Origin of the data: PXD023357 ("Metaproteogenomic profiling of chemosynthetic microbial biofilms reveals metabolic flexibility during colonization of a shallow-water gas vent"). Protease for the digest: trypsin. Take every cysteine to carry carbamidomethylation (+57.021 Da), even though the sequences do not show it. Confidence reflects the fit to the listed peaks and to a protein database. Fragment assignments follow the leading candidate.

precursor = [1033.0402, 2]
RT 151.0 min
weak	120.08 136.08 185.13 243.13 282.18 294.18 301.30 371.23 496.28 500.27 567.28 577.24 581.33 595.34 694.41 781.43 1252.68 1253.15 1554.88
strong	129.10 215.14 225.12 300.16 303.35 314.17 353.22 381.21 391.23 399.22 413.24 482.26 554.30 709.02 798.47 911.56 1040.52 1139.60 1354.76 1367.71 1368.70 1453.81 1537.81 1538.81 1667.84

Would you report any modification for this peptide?
The answer is no.

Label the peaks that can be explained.
y3: 391.23
b3: 300.16
y11 isotope: 1368.70
y1-H2O: 129.10
b2-H2O: 225.12
y8: 1040.52
y4: 554.30
b4: 399.22
y11: 1367.71
y13 isotope: 1538.81
b4-H2O: 381.21
y13: 1537.81
y9: 1139.60
a2: 215.14
immonium F: 120.08
y2: 294.18
a4: 371.23
y6: 781.43
b6-H2O: 567.28
y10: 1252.68
b2: 243.13
immonium Y: 136.08

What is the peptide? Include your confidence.
1. ELGVEGIDLVCVNLYPFK | secure
Likely also present: IAEVVTVTDNLIPALEQLK (2+), giving b2 185.13, b3 314.17, b4 413.24, y7 798.47, y8 911.56, y12 1354.76, y14 1554.88